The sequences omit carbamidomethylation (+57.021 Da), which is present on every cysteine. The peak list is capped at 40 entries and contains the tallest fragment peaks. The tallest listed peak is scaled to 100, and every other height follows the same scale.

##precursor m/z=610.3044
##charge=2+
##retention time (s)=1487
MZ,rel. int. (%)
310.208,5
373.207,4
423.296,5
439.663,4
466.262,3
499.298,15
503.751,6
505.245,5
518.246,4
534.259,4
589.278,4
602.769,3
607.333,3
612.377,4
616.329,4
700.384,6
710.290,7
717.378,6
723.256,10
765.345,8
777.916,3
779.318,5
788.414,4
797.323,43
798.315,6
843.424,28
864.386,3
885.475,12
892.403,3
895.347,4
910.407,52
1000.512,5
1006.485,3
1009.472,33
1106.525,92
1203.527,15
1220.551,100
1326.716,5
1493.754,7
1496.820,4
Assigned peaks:
ion	m/z
y11+	1106.53
y9+	910.41
y8+	797.32
y10+	1009.47
y7+	710.29
y10++	505.25
b3+	310.21
b4+	423.30
y8-H2O+	779.32
y9-H2O+	892.40
Best match: IPVISSMGAGCK (0.90)
PTMs: only the fixed ones | Chemical formula: C51H90N14O16S2 | Theoretical neutral mass: 1218.6101 Da | Bond coverage: 5 of 11 | Source protein: THIF-type NAD/FAD binding fold domain-containing protein (PDIGIT_LOCUS7589, A0A9W4UHQ6) | Position in protein: 240-251 | Taxon: Periconia digitata | Measured neutral mass: 1218.594 Da | Order not fixed by the main ion series: S6-K12

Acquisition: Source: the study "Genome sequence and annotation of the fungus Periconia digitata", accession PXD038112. Derived from Periconia digitata. Sample conditions: strain: Y3 (CNCM I-4278); material: mycelium. Peptides were produced with trypsin as the protease. The instrument was timsTOF Pro.